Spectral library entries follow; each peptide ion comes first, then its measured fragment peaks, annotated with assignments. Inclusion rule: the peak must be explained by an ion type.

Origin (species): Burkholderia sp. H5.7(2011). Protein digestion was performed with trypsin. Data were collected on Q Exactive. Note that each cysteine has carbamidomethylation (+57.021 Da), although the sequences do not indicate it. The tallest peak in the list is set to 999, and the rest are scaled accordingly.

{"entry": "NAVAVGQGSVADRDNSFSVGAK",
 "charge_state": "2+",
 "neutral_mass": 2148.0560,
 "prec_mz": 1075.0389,
 "mz": [158.093, 186.087, 218.150, 257.161, 275.171, 285.155, 339.166, 356.193, 374.240, 455.262, 461.271, 608.343, 695.371, 809.411, 847.912, 897.448, 932.959, 982.499, 1018.004, 1066.025, 1066.532, 1080.541, 1340.665, 1365.669, 1509.719, 1688.799, 1694.807, 1775.843, 1776.839, 1793.889, 1846.905, 1864.934, 1874.881],
 "intensity": [153, 387, 96, 166, 639, 958, 73, 999, 214, 201, 318, 89, 58, 189, 99, 218, 273, 195, 97, 170, 914, 255, 85, 61, 279, 93, 585, 67, 88, 206, 72, 197, 71],
 "label": ["a2+", "b2+", "y2+", "a3+", "y3+", "b3+", "b4-NH3+", "b4+", "y4+", "b5+", "y5+", "y6+", "y7+", "y8+", "y17++", "y18++", "y19++", "y20++", "y21++", "precursor-H2O++", "precursor-NH3++", "y10+", "b14+", "y13+", "y15+", "b17+", "y17+", "b18+", "y18-NH3+", "y18+", "y19-H2O+", "y19+", "b19+"]}
Confidence: 99%

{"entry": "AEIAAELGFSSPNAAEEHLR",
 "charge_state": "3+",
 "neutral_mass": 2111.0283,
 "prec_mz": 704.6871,
 "mz": [157.134, 171.113, 173.093, 175.120, 177.102, 185.129, 201.088, 205.098, 212.103, 215.140, 243.135, 256.167, 272.125, 274.119, 283.141, 288.203, 292.130, 296.161, 314.171, 357.213, 371.193, 385.209, 425.263, 456.245, 518.764, 554.308, 562.279, 585.290, 605.794, 679.331, 683.351, 707.842, 754.384, 764.382, 825.425, 828.900, 864.423, 939.460, 1019.494, 1036.520, 1123.551, 1210.589, 1357.646, 1414.678, 1527.758],
 "intensity": [96, 62, 333, 242, 138, 148, 837, 110, 97, 88, 61, 76, 246, 70, 86, 105, 91, 82, 433, 85, 63, 257, 145, 88, 598, 162, 184, 138, 121, 78, 233, 188, 318, 110, 224, 61, 75, 186, 91, 999, 337, 408, 96, 173, 64],
 "label": ["int(IA-CO)", "int(LG)", "a2+", "y1+", "int(GF-CO)", "int(IA)", "b2+", "int(GF)", "int(PN)", "int(EI-CO)", "int(EI)", "int(IAA)", "int(AAE)", "int(GFS-H2O)", "int(PNA)", "y2+", "int(GFS)", "b3-H2O+", "b3+", "a4+", "int(AELG)", "b4+", "y3+", "b5+", "y9++", "y4+", "y10++", "b6+", "y11++", "y12++", "y5+", "y13++", "y6+", "y14++", "y7+", "y15++", "y16++", "y8+", "y9-NH3+", "y9+", "y10+", "y11+", "y12+", "y13+", "y14+"]}
Confidence: 99%

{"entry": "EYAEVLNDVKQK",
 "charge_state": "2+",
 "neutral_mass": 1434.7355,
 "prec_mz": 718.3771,
 "mz": [102.055, 129.102, 130.086, 136.076, 147.113, 257.161, 258.144, 265.117, 275.103, 275.172, 293.113, 300.156, 329.145, 343.161, 346.140, 364.150, 403.264, 475.181, 493.193, 502.337, 731.404, 844.488, 943.557],
 "intensity": [157, 461, 167, 216, 282, 74, 77, 999, 262, 206, 413, 177, 74, 84, 399, 231, 309, 269, 251, 202, 319, 269, 85],
 "label": ["a1+", "y1-H2O+", "y1-NH3+", "imm(Y)", "y1+", "y2-H2O+", "y2-NH3+", "a2+", "b2-H2O+", "y2+", "b2+", "int(AEV)", "int(NDV)", "int(LND)", "b3-H2O+", "b3+", "y3+", "b4-H2O+", "b4+", "y4+", "y6+", "y7+", "y8+"]}
Confidence: 99%

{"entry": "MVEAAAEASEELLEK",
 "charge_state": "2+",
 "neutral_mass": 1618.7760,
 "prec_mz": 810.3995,
 "mz": [129.103, 147.113, 173.093, 201.088, 203.122, 229.118, 231.116, 254.115, 258.144, 272.124, 276.155, 300.155, 343.163, 360.159, 371.192, 389.241, 431.196, 459.210, 502.325, 573.269, 631.372, 760.406, 847.441, 918.479, 1029.510, 1047.526, 1118.560, 1189.602, 1260.632, 1389.674, 1390.679],
 "intensity": [128, 68, 55, 115, 999, 84, 578, 57, 71, 164, 96, 145, 83, 347, 83, 152, 185, 56, 110, 65, 93, 50, 247, 313, 55, 333, 433, 280, 187, 155, 167],
 "label": ["y1-H2O+", "y1+", "int(EA-CO)", "int(EA)", "a2+", "int(VE)", "b2+", "int(EAA-H2O)", "y2-H2O+", "int(EAA)", "y2+", "int(VEA)", "int(EAAA)", "b3+", "int(VEAA)", "y3+", "b4+", "int(SEEL)", "y4+", "b6+", "y5+", "y6+", "y7+", "y8+", "y9-H2O+", "y9+", "y10+", "y11+", "y12+", "y13+", "y13+ isotope"]}
Confidence: 99%